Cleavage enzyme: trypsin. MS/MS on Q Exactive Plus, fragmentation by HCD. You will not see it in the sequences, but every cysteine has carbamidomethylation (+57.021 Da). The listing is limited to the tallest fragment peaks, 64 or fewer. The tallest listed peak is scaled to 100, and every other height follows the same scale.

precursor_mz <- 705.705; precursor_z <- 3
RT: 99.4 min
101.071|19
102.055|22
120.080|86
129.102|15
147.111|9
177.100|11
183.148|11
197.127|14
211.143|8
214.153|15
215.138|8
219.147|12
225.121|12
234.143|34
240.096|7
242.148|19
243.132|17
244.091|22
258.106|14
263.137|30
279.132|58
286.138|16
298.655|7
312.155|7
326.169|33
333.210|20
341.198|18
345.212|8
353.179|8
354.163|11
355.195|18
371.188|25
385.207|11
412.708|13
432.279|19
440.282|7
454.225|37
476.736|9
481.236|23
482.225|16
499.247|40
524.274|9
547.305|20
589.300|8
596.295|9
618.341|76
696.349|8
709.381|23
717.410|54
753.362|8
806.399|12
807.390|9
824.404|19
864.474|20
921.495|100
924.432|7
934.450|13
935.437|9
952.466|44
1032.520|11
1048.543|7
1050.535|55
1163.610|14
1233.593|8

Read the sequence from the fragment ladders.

The precursor m/z of 705.705 at charge 3+ translates to a neutral mass of 2114.093 Da.

Reading from the C-terminal end, the y series starts at water plus a proton (19.018):
y1 147.111: +128.093 = K
y2 234.143: +87.032 = S
y3 333.210: +99.067 = V
y4 432.279: +99.069 = V
y5 547.305: +115.026 = D
y6 618.341: +71.036 = A
y7 717.410: +99.069 = V
y8 864.474: +147.064 = F
y9 921.495: +57.021 = G
y10 1050.535: +129.040 = E
y11 1163.610: +113.075 = L/I
Interval from the last y ion to the full peptide (MH+): 951.49 = a gap, not read here

The b series goes from the N-terminus, and its starting value is a proton (1.007):
b2 242.148: +241.141 = tentatively L/I + Q, order unknown
b3 371.188: +129.040 = E
b4 499.247: +128.059 = Q
b5 596.295: +97.048 = P
b6 709.381: +113.086 = L/I
b7 824.404: +115.023 = D
b8 952.466: +128.062 = Q

What the steps support is [241.141]EQPLDQLEGFVADVVSK; they leave the rest open. Leu and Ile weigh the same, so both are written L.

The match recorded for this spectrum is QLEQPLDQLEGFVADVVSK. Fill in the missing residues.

Gap 241.141 -> QL (241.143)
Calculated mass 2114.090 Da; observed 2114.093 Da.

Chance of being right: 99%
Labelled peaks: 101.071 [a1], 102.055 [immonium E], 120.080 [immonium F], 129.102 [y1-H2O], 147.111 [y1], 183.148 [int. PL-CO], 211.143 [int. PL], 214.153 [a2], 215.138 [int. LE-CO], 225.121 [b2-NH3], 234.143 [y2], 240.096 [int. EQ-H2O], 242.148 [b2], 243.132 [int. LE], 244.091 [int. DQ], 258.106 [int. EQ], 286.138 [int. VAD], 326.169 [int. PLD], 333.210 [y3], 353.179 [b3-H2O], 354.163 [b3-NH3], 371.188 [b3], 385.207 [int. VADV], 432.279 [y4], 454.225 [int. QPLD], 481.236 [b4-H2O], 482.225 [b4-NH3], 499.247 [b4], 547.305 [y5], 596.295 [b5], 618.341 [y6], 696.349 [int. PLDQLE], 709.381 [b6], 717.410 [y7], 806.399 [b7-H2O], 807.390 [b7-NH3], 824.404 [b7], 864.474 [y8], 921.495 [y9], 934.450 [b8-H2O], 935.437 [b8-NH3], 952.466 [b8], 1032.520 [y10-H2O], 1050.535 [y10], 1163.610 [y11], 1233.593 [b11-H2O]